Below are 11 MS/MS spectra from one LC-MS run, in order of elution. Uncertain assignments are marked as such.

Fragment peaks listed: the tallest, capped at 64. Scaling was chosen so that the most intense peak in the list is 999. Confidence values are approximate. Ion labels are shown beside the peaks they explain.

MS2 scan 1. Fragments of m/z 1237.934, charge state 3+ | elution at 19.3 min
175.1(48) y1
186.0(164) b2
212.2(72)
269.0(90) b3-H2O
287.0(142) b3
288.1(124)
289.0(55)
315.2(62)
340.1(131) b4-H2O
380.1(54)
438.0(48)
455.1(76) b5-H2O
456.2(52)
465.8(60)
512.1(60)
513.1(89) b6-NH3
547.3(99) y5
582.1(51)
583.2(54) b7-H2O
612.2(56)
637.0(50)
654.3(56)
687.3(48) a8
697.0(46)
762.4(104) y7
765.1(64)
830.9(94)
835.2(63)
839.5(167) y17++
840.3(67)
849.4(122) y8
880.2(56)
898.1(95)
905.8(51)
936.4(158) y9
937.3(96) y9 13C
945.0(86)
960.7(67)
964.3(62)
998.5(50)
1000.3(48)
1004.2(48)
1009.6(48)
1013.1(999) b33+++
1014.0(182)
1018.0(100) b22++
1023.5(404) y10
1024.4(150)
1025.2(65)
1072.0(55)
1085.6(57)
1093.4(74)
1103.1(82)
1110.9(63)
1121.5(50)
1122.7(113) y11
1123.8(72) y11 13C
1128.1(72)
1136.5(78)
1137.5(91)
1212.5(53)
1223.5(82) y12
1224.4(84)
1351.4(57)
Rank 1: ANTADGANTVQIHVTGGGAANNPASAQTVSSSSQTGTIR
Assignment confidence: 90%

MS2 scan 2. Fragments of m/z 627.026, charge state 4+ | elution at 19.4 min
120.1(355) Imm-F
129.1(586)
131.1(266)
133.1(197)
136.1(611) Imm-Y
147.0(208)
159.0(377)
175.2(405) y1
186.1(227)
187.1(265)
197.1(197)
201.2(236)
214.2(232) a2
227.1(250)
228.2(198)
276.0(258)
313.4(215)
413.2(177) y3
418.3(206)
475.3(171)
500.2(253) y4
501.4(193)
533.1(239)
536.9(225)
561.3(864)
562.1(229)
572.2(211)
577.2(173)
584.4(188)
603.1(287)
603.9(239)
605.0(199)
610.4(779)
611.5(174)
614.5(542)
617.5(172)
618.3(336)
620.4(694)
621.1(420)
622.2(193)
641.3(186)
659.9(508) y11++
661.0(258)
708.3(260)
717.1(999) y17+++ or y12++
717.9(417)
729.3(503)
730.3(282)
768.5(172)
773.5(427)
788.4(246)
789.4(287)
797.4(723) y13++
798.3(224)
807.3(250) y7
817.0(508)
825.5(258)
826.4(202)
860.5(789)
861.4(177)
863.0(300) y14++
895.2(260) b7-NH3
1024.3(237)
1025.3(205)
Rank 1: QLDYC(cam)TMC(cam)DLNFHGHISTHR
Assignment confidence: 90%

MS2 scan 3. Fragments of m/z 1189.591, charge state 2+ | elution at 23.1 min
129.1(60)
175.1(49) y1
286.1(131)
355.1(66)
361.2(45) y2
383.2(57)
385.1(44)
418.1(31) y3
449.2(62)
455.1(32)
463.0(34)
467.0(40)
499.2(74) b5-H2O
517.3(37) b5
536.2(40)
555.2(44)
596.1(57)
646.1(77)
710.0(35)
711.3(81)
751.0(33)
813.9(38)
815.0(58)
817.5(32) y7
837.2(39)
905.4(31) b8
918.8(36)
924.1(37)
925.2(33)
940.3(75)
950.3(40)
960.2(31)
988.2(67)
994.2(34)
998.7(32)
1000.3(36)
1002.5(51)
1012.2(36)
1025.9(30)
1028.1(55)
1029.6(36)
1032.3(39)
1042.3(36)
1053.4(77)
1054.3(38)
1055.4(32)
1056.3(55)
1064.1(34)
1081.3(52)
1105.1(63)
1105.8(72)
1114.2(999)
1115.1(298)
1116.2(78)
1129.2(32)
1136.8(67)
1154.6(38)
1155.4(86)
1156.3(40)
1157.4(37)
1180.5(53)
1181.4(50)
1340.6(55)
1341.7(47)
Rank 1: SATKEEQMQITSQVTGQIGWR
Assignment confidence: 90%

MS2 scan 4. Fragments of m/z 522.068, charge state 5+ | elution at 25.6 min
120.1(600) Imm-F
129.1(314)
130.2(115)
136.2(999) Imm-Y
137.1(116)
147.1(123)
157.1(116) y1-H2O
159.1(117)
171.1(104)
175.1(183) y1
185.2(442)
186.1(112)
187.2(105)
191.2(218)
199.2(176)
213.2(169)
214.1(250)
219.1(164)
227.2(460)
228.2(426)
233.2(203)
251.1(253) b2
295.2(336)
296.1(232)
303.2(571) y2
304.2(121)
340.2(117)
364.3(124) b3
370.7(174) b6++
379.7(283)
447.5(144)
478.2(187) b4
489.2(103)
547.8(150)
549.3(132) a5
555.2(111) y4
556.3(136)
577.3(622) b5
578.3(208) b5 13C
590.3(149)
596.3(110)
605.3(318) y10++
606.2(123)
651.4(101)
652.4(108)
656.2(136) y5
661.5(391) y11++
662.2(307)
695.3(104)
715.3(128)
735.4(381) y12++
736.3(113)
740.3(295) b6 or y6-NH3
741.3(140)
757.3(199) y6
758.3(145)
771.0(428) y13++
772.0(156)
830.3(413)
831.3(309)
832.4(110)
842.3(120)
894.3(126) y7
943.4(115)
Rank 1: IHLNVYLGGVAFLDEAHTTHDQR
Assignment confidence: 99%

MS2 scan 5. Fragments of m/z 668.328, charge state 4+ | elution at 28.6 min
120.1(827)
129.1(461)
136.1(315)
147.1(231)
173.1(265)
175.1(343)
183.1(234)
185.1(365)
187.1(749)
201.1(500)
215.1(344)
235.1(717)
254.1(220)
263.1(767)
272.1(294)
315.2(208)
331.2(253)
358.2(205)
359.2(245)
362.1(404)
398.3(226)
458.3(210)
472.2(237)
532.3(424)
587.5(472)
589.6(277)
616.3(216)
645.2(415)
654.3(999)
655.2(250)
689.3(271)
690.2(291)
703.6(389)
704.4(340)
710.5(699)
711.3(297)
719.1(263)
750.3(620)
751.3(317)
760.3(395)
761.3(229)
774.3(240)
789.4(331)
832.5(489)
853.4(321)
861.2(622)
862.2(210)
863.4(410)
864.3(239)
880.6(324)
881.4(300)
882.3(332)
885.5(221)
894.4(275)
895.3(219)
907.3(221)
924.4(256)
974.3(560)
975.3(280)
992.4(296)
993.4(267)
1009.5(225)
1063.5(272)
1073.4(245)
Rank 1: unknown

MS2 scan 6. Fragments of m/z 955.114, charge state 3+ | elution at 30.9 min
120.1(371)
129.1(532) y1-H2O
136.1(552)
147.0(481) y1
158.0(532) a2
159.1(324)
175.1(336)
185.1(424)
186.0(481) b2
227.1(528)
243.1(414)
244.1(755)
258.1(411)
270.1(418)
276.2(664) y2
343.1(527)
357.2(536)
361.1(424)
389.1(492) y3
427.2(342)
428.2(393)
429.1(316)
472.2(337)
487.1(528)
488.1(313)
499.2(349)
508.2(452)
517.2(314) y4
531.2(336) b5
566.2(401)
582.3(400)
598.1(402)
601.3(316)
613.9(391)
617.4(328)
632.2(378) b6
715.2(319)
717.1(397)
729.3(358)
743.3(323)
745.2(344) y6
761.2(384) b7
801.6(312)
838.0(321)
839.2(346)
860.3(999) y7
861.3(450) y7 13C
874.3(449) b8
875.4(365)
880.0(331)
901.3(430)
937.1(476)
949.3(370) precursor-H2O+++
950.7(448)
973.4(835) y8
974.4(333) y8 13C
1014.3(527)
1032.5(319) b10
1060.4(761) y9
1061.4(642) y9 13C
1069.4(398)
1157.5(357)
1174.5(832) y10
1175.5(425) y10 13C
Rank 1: NATDETEISAMALQDVNSLDNNQIEK
Assignment confidence: 99%

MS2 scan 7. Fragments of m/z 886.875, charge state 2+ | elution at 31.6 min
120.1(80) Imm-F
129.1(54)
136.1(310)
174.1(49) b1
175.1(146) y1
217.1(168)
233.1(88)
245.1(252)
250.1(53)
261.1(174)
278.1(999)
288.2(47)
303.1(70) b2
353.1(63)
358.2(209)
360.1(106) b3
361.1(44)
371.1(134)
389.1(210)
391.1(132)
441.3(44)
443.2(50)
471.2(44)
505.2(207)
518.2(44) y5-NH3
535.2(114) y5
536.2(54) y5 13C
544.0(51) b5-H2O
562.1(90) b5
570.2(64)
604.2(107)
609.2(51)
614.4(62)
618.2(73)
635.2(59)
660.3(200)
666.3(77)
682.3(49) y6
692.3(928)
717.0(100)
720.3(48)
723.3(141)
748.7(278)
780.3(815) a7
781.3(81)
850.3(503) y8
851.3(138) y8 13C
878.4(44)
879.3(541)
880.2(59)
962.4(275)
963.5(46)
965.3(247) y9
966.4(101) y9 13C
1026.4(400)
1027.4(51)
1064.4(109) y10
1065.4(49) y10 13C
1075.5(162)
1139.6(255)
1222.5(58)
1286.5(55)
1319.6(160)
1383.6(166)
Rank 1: (ac)-MEGSDFVDPAFSSGER
Assignment confidence: 90%

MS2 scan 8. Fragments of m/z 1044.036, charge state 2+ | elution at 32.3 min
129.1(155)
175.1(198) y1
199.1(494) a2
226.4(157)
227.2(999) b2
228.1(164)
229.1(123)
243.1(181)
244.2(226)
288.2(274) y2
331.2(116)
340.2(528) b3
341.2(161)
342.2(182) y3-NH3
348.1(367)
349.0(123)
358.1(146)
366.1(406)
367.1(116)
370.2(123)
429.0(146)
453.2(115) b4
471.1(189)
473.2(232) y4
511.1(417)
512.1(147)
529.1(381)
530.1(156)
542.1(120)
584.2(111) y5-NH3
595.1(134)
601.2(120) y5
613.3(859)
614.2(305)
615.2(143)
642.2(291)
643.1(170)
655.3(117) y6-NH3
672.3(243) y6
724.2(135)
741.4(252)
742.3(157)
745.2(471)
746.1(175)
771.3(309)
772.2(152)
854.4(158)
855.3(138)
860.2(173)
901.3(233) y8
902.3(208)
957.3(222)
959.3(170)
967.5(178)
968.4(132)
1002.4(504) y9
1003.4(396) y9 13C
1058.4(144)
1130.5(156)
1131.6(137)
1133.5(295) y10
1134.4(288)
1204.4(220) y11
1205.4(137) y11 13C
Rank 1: LIILDEADAMTNDAQNALR
Assignment confidence: 90%

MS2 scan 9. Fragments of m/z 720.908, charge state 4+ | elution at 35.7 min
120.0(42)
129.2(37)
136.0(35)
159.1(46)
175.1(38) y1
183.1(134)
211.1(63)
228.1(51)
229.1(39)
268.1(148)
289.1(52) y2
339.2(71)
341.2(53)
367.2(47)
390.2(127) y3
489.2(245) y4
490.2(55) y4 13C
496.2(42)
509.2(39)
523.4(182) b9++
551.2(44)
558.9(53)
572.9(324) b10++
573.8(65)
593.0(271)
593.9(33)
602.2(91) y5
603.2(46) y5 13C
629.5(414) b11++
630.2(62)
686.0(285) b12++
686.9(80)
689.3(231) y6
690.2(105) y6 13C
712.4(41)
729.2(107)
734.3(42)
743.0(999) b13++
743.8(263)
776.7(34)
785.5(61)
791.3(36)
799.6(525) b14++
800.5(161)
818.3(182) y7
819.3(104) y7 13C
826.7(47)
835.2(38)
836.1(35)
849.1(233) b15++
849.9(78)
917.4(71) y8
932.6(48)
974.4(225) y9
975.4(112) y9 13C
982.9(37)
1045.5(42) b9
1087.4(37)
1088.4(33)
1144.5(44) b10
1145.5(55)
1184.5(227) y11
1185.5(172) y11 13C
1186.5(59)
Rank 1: GLVIDHC(cam)HLVILNIVPLGVESLVTNR
Assignment confidence: 99%

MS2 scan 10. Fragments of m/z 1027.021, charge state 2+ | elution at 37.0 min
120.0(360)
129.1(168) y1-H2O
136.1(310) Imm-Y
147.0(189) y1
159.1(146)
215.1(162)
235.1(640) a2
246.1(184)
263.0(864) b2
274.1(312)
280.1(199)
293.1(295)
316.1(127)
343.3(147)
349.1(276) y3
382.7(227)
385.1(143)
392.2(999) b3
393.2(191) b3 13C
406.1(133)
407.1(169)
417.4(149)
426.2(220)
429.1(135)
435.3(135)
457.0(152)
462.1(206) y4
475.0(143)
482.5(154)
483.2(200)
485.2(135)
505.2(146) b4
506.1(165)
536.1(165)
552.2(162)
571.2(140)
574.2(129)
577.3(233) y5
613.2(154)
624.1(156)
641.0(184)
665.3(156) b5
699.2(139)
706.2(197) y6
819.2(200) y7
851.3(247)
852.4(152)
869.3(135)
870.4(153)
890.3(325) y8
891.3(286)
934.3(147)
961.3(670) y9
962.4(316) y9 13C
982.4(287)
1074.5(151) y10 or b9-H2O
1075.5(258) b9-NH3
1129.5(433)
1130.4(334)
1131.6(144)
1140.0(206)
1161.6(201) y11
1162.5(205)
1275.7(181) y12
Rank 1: VYEIC(cam)LNSLAALEDIAMK
Assignment confidence: 99%

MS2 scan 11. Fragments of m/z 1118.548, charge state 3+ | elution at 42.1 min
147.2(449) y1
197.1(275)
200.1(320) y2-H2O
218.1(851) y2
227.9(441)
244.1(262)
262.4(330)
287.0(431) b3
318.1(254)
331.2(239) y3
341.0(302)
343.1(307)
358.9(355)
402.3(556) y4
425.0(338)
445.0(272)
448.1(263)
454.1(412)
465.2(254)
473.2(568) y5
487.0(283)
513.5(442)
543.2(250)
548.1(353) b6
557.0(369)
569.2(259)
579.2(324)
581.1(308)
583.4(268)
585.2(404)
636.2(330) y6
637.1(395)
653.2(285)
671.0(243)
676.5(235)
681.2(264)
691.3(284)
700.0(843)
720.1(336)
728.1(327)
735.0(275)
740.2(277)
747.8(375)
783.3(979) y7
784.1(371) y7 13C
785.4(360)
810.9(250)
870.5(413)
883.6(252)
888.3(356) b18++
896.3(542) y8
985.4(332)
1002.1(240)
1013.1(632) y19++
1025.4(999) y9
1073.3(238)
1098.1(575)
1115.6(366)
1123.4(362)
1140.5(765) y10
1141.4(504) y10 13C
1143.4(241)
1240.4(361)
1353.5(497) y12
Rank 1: TNASSSYETATDTSLSGTLLNVDELFYAAIAK
Assignment confidence: 90%

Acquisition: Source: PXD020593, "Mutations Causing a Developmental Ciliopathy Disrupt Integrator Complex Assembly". Species listed for the study: Drosophila melanogaster and Homo sapiens. The study identifies INTS13 germline variants in families with an oral-facial-digital ciliopathy and tests how they affect Integrator complex assembly. These runs are affinity pull-downs from nuclear extracts of S2 cells expressing tagged wild-type INTS13, the two patient-derived INTS13 variants, or INTS15, compared with control pull-downs, to identify co-purifying Integrator subunits. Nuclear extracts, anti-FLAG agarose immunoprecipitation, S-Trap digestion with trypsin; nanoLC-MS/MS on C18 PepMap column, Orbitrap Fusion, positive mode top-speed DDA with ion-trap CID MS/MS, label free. Digestion: trypsin. Instrument used: Orbitrap Fusion. Fragments were measured at unit resolution, so match them within 0.5 m/z.